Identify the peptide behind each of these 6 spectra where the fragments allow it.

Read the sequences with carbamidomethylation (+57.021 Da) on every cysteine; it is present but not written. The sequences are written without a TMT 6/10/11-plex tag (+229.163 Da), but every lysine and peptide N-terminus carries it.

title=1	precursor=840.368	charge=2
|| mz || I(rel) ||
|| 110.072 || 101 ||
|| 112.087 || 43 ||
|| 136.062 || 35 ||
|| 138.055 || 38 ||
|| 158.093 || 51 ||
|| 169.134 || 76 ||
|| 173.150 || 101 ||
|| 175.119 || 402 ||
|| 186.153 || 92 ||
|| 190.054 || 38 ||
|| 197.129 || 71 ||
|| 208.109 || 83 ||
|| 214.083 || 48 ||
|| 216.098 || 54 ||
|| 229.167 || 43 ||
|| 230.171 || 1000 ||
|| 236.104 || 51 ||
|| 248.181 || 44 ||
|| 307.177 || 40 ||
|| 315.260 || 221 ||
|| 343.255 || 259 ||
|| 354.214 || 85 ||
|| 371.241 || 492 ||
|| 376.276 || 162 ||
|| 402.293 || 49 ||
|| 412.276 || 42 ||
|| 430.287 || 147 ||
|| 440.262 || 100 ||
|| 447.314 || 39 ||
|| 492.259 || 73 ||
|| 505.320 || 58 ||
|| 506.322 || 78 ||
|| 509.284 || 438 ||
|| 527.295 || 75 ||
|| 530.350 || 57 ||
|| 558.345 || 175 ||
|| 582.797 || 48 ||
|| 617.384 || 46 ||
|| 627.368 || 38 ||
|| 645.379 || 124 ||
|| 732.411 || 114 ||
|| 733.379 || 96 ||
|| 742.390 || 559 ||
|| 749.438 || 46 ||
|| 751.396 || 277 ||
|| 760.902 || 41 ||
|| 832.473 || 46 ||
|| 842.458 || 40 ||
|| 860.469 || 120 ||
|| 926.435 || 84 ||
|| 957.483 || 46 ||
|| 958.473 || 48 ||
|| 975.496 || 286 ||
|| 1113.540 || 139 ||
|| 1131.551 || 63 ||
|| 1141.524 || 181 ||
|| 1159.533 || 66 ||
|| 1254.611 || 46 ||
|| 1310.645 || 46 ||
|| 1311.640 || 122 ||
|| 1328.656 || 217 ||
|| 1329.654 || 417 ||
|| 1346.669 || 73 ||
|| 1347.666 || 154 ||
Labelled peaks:
m/z 175.119: y1
m/z 371.241: y3
m/z 343.255: b1
m/z 430.287: b2
m/z 558.345: b3
m/z 645.379: b4
m/z 732.411: b5
m/z 860.469: b6
m/z 975.496: b7
m/z 158.093: y1-NH3
m/z 354.214: y3-NH3
m/z 440.262: y4-H3PO4
m/z 412.276: b2-H2O
m/z 627.368: b4-H2O
m/z 842.458: b6-H2O
m/z 957.483: b7-H2O
m/z 958.473: b7-NH3
m/z 315.260: a1
m/z 402.293: a2
m/z 530.350: a3
m/z 617.384: a4
m/z 832.473: a6
m/z 112.087: imm R-NH3
m/z 230.171: cleaved tag
Interpretation: LSQSSQDS(+79.97)S(+79.97)PVR (95%)
PTMs: phosphorylation on S8 and phosphorylation on S9
Molecular formula: C59[13C]4H109N18[15N]O30P2
Calculated mass: 1678.7168 Da
Share of listed intensity explained: 47%
Species: Mus musculus

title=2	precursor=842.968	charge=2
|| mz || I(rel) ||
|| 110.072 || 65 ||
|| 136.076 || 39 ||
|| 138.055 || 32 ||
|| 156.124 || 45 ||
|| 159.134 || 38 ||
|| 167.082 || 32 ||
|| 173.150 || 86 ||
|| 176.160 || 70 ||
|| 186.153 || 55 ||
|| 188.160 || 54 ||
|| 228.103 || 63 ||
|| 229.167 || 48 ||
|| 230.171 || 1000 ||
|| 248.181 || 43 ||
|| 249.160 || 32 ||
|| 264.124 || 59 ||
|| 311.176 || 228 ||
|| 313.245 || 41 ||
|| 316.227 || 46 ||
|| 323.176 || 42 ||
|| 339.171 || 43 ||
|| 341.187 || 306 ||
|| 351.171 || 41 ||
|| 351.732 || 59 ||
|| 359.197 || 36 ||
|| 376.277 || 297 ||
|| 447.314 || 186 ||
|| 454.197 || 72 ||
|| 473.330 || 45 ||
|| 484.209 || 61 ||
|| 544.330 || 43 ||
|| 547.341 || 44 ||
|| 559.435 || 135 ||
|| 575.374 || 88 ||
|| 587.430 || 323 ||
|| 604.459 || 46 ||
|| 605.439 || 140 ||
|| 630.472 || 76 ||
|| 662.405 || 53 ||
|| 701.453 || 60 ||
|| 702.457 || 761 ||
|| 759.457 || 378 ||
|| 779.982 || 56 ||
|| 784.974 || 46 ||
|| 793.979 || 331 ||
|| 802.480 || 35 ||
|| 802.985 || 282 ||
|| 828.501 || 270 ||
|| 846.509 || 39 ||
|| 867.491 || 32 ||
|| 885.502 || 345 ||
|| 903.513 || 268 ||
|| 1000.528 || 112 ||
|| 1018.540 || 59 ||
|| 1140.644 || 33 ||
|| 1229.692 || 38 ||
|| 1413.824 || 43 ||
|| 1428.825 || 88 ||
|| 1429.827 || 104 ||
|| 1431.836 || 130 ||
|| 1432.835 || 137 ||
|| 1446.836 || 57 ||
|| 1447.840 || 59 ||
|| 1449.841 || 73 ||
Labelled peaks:
m/z 376.277: y1
m/z 447.314: y2
m/z 575.374: y3
m/z 662.405: y4
m/z 587.430: b1
m/z 702.457: b2
m/z 885.502: y7-H3PO4
m/z 1000.528: y8-H3PO4
m/z 828.501: b4-H3PO4
m/z 1140.644: b7-H3PO4
m/z 559.435: a1
m/z 793.979: prec-H3PO4^2+
m/z 230.171: cleaved tag
Interpretation: KDGS(+79.97)PSQAK (99%)
PTMs: phosphorylation on S4
Molecular formula: C61[13C]12H125N15[15N]3O24P
Calculated mass: 1683.9165 Da
Share of listed intensity explained: 49%
Species: Mus musculus

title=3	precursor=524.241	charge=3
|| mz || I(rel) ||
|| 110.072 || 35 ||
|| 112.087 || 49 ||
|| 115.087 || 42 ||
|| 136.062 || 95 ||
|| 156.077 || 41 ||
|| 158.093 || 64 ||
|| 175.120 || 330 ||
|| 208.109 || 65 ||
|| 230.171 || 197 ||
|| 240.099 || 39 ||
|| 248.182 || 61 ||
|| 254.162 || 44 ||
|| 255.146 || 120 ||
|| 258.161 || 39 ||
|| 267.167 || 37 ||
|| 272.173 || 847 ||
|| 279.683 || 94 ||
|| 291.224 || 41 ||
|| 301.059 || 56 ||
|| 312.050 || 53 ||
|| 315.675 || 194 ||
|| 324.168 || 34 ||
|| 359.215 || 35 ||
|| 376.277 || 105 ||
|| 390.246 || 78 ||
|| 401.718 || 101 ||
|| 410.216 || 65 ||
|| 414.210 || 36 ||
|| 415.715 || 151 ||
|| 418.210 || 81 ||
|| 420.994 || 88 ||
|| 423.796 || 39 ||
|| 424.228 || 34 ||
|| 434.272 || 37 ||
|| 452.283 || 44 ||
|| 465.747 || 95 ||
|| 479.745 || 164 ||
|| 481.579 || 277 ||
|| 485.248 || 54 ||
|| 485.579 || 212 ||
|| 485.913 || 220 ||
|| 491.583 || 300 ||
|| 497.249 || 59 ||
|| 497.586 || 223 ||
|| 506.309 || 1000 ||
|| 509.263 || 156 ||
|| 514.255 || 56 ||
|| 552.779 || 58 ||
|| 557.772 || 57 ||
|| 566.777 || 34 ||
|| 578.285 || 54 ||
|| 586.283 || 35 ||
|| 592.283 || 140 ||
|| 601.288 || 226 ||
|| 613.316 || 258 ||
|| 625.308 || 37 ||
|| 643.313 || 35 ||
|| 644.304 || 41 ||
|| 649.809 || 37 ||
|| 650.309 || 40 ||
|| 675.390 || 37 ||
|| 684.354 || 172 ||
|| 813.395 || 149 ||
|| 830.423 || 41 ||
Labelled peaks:
m/z 175.120: y1
m/z 272.173: y2
m/z 359.215: b1
m/z 258.161: b2^2+
m/z 315.675: b3^2+
m/z 830.423: b5
m/z 415.715: b5^2+
m/z 479.745: b6^2+
m/z 566.777: b8^2+
m/z 158.093: y1-NH3
m/z 254.162: y2-H2O
m/z 255.146: y2-NH3
m/z 643.313: y6-H3PO4
m/z 613.316: b3-NH3
m/z 684.354: b4-NH3
m/z 813.395: b5-NH3
m/z 514.255: b7-H2O^2+
m/z 557.772: b8-H2O^2+
m/z 601.288: b9-H3PO4^2+
m/z 649.809: b10-H3PO4^2+
m/z 491.583: prec-H3PO4^3+
m/z 112.087: imm R-NH3
m/z 230.171: cleaved tag
m/z 650.309: b10-H3PO4^2+ iso1
Interpretation: ERDAEQSSS(+79.97)PR (95%)
PTMs: phosphorylation on S9
Molecular formula: C56[13C]4H101N19[15N]O27P
Calculated mass: 1569.6987 Da
Share of listed intensity explained: 47%
Species: Mus musculus

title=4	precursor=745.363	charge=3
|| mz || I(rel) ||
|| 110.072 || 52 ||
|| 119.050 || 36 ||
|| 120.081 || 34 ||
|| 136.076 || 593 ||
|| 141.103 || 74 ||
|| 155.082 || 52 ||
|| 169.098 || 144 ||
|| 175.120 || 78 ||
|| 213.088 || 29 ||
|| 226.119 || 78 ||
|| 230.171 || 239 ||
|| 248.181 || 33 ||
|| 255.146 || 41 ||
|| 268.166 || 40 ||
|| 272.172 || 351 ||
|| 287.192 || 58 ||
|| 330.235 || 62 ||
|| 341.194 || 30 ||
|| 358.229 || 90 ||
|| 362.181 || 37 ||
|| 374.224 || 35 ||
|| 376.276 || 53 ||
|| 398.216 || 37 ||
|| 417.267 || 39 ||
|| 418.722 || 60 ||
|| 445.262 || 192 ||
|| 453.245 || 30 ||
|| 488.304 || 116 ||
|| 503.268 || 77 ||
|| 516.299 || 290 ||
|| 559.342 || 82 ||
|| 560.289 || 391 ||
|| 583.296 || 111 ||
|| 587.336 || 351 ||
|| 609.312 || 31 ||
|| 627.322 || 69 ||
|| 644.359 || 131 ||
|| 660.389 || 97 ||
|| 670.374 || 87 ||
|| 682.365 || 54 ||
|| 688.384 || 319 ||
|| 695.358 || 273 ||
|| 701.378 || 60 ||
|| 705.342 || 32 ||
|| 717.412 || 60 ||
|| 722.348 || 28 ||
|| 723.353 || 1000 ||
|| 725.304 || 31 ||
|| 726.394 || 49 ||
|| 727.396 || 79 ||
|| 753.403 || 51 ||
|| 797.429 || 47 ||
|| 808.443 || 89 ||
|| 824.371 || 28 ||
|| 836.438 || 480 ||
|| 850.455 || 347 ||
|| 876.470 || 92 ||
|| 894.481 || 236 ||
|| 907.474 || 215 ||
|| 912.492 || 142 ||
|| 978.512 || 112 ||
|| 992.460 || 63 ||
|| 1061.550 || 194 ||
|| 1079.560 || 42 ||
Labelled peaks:
m/z 175.120: y1
m/z 272.172: y2
m/z 725.304: y6
m/z 824.371: y7
m/z 992.460: y9
m/z 287.192: b1
m/z 374.224: b2
m/z 503.268: b3
m/z 560.289: b4
m/z 723.353: b5
m/z 836.438: b6
m/z 907.474: b7
m/z 978.512: b8
m/z 1079.560: b9
m/z 255.146: y2-NH3
m/z 341.194: y3-H3PO4
m/z 627.322: y6-H3PO4
m/z 726.394: y7-H3PO4
m/z 797.429: y8-H3PO4
m/z 894.481: y9-H3PO4
m/z 705.342: b5-H2O
m/z 1061.550: b9-H2O
m/z 695.358: a5
m/z 808.443: a6
m/z 141.103: int. PA-CO
m/z 169.098: int. PA
m/z 268.166: int. PAV
m/z 453.245: int. PAVGQ
m/z 136.076: imm Y
m/z 230.171: cleaved tag
Interpretation: GSEGYLAATYPAVGQTS(+79.97)PR (95%)
PTMs: phosphorylation on S17
Molecular formula: C92[13C]4H150N24[15N]O34P
Calculated mass: 2233.0619 Da
Share of listed intensity explained: 60%
Species: Mus musculus

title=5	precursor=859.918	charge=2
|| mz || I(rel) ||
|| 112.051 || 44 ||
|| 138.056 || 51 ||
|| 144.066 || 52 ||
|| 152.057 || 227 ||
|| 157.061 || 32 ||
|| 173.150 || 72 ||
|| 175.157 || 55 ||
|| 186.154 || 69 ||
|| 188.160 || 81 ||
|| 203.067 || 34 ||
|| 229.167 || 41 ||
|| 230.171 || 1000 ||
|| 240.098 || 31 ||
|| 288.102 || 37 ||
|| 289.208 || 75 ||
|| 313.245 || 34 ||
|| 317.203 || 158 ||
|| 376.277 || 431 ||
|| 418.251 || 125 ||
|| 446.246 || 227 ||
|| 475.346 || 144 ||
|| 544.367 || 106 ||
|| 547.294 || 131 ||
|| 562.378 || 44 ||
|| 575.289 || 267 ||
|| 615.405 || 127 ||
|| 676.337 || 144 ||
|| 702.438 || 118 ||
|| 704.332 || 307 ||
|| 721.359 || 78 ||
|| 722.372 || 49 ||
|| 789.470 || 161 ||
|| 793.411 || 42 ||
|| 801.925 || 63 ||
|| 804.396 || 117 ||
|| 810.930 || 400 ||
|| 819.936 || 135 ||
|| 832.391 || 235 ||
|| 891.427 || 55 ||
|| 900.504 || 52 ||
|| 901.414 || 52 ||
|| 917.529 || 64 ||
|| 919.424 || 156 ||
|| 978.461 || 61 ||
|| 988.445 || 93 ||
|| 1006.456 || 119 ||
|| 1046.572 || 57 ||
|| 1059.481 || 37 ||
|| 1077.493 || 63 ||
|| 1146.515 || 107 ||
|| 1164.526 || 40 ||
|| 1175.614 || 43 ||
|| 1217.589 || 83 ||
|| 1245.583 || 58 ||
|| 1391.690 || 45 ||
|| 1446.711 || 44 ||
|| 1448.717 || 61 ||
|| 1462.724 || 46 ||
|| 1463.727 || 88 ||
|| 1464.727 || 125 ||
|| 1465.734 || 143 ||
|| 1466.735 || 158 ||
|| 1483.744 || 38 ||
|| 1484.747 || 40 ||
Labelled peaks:
m/z 376.277: y1
m/z 475.346: y2
m/z 317.203: b1
m/z 446.246: b2
m/z 575.289: b3
m/z 704.332: b4
m/z 832.391: b5
m/z 919.424: b6
m/z 1006.456: b7
m/z 1077.493: b8
m/z 544.367: y3-H3PO4
m/z 615.405: y4-H3PO4
m/z 702.438: y5-H3PO4
m/z 789.470: y6-H3PO4
m/z 917.529: y7-H3PO4
m/z 1046.572: y8-H3PO4
m/z 1175.614: y9-H3PO4
m/z 901.414: b6-H2O
m/z 988.445: b7-H2O
m/z 1059.481: b8-H2O
m/z 1146.515: b9-H3PO4
m/z 1245.583: b10-H3PO4
m/z 289.208: a1
m/z 418.251: a2
m/z 547.294: a3
m/z 676.337: a4
m/z 804.396: a5
m/z 891.427: a6
m/z 978.461: a7
m/z 810.930: prec-H3PO4^2+
m/z 230.171: cleaved tag
Interpretation: SEEEQSSAS(+79.97)VK (98%)
PTMs: phosphorylation on S9
Molecular formula: C62[13C]8H118N15[15N]2O30P
Calculated mass: 1717.8177 Da
Share of listed intensity explained: 70%
Species: Mus musculus

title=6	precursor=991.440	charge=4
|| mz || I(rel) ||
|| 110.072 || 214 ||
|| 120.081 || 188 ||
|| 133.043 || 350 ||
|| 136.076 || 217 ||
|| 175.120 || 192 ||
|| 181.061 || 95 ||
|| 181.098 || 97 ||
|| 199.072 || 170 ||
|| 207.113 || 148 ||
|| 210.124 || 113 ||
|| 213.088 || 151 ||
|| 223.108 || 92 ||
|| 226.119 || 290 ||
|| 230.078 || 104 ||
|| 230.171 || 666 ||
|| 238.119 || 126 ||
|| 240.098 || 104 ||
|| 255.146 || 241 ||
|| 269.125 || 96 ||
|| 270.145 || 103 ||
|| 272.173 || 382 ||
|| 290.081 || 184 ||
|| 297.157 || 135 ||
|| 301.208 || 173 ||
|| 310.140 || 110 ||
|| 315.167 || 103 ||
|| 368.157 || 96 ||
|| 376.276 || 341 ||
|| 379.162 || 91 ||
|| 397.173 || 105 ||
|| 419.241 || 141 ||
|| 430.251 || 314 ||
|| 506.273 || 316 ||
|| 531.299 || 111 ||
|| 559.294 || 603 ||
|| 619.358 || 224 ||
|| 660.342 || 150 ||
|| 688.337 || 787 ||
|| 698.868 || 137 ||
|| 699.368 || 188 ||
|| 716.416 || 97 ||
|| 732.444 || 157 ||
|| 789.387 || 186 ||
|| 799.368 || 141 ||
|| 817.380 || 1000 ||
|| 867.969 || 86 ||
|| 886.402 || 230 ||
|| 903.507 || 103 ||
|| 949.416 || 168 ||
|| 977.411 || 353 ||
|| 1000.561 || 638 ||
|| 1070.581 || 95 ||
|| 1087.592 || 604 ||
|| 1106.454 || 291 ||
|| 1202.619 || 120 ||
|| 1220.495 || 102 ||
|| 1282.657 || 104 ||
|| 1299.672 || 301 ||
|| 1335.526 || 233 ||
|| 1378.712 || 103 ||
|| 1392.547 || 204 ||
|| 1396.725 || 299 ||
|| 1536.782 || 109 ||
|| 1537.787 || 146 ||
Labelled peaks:
m/z 175.120: y1
m/z 272.173: y2
m/z 419.241: y3
m/z 210.124: y3^2+
m/z 506.273: y4
m/z 619.358: y5
m/z 732.444: y6
m/z 903.507: y8
m/z 1000.561: y9
m/z 1087.592: y10
m/z 1202.619: y11
m/z 1299.672: y12
m/z 1396.725: y13
m/z 698.868: y13^2+
m/z 301.208: b1
m/z 430.251: b2
m/z 559.294: b3
m/z 688.337: b4
m/z 817.380: b5
m/z 977.411: b6
m/z 1106.454: b7
m/z 1220.495: b8
m/z 1335.526: b9
m/z 1392.547: b10
m/z 255.146: y2-NH3
m/z 1282.657: y12-NH3
m/z 1378.712: y13-H2O
m/z 1536.782: y15-H3PO4
m/z 799.368: b5-H2O
m/z 531.299: a3
m/z 660.342: a4
m/z 789.387: a5
m/z 949.416: a6
m/z 213.088: int. PD
m/z 230.078: int. ND
m/z 269.125: int. PGN
m/z 290.081: int. EC
m/z 310.140: int. PPD
m/z 315.167: int. GGSL
m/z 397.173: int. PPDS
m/z 120.081: imm F
m/z 133.043: imm C(cam)
m/z 136.076: imm Y
m/z 230.171: cleaved tag
m/z 699.368: y13^2+ iso1
m/z 1537.787: y15-H3PO4 iso1
Interpretation: AEEEECENDGVGGSLLCSYGT(+79.97)PPDSPGNLLSFPR (60%); alternatively AEEEECENDGVGGS(+79.97)LLCSYGTPPDSPGNLLSFPR (25%); alternatively AEEEECENDGVGGSLLCS(+79.97)YGTPPDSPGNLLSFPR (15%)
These differ only in where the modification sits.
Species: Mus musculus

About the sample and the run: Sample: Mus musculus. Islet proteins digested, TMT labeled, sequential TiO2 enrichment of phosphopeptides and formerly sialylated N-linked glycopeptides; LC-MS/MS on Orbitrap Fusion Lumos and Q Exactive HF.